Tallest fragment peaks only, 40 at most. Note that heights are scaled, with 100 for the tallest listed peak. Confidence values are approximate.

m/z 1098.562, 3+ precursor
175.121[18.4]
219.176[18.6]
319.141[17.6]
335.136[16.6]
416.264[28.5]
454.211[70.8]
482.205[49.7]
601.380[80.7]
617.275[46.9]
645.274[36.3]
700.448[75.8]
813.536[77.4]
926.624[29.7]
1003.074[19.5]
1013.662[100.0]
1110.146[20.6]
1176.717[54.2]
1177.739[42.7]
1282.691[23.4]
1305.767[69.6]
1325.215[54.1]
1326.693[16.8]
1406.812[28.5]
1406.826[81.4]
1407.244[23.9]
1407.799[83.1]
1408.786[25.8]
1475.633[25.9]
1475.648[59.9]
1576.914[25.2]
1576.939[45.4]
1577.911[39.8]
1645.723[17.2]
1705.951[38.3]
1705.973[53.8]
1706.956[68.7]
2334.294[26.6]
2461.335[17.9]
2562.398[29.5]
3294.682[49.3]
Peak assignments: 175.12 [y1], 416.26 [y3], 601.38 [y4], 700.45 [y5], 813.54 [y6], 926.62 [y7], 1013.66 [y8], 1176.72 [y9], 1305.77 [y10], 1406.81 [y11], 1576.91 [y13], 1705.95 [y14], 2461.34 [y21], 2562.40 [y22], 1325.22 [y23++], 335.14 [b4], 482.21 [b5], 645.27 [b6], 1475.65 [b14], 454.21 [a5], 617.28 [a6], 319.14 [GGGF internal], 1577.91 [y13 isotope], 1706.96 [y14 isotope]
Hits:
* YGGGFYSTQDTINAIEGLTEYSLLVK(+57.02)QLR - fairly confident
Modified residues: carbamidomethylation on K26
Calculated mass: 3292.6616 Da
Backbone bonds with an ion: 18 of 28
Observed mass: 3292.664 Da

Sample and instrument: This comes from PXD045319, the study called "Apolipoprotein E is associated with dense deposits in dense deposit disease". Organism: Homo sapiens. Conditions of this sample: material: laser-microdissected glomeruli (FFPE kidney biopsy); clinical group: dense deposit disease. Peptides were generated by digestion with trypsin.